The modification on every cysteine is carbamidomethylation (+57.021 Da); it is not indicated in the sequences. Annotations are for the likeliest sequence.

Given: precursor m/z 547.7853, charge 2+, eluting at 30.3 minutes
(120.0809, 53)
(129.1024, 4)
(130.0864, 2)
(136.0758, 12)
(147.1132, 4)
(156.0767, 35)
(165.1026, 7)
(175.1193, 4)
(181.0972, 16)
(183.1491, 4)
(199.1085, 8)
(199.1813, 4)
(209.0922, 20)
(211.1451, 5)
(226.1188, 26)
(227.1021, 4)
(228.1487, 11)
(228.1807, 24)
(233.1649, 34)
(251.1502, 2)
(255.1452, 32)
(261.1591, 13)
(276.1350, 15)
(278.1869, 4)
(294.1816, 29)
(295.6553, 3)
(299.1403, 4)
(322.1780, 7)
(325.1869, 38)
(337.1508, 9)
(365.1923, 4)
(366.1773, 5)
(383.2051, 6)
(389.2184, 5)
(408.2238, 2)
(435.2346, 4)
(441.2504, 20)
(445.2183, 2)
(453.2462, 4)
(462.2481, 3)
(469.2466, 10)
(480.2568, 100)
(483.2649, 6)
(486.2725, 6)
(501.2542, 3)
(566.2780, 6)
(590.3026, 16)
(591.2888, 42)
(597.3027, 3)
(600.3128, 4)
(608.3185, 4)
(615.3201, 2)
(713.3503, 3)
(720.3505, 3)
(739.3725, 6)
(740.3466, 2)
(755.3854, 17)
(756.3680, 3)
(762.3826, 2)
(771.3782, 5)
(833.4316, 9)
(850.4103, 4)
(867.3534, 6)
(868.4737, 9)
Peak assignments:
y1 +H: 156.0767
y2 +V: 255.1452
y3 +Q: 383.2051
y4 +P: 480.2568
y5 +Q: 608.3185
y6 +F: 755.3854
y7 +L: 868.4737
y8^2+ +P: 483.2649
b2 +EP: 227.1021
b5 +LFQ: 615.3201
y3-18: 365.1923
y3-17: 366.1773
y4-18: 462.2481
y5-17: 591.2888
b2-18: 209.0922
b3-18: 322.1780
b4-18: 469.2466
b5-18: 597.3027
a2: 199.1085
internal-PL-28: 183.1491
internal-PL: 211.1451
internal-QP: 226.1188
internal-LF-28: 233.1649
internal-LF: 261.1591
internal-FQ: 276.1350
internal-PQV: 325.1869
internal-LFQ: 389.2184
internal-QPQV: 453.2462
internal-PLFQ: 486.2725
imm. F: 120.0809
Possible identities:
1) EPLFQPQVH (99%)
PTMs: none | Monoisotopic mass: 1093.5556 Da | Intensity explained: 68% | Backbone bonds with an ion: 8 of 8 | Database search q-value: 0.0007 | Measured neutral mass: 1093.556 Da | Peptide ends: one end was not made by the enzyme

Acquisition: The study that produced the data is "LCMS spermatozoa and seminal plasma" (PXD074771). The origin of the sample is Equus caballus. The sample: material: spermatozoa (semen pellet). Enzyme used for proteolysis: trypsin. Peptides were fragmented with HCD and the spectra were recorded on Q Exactive HF.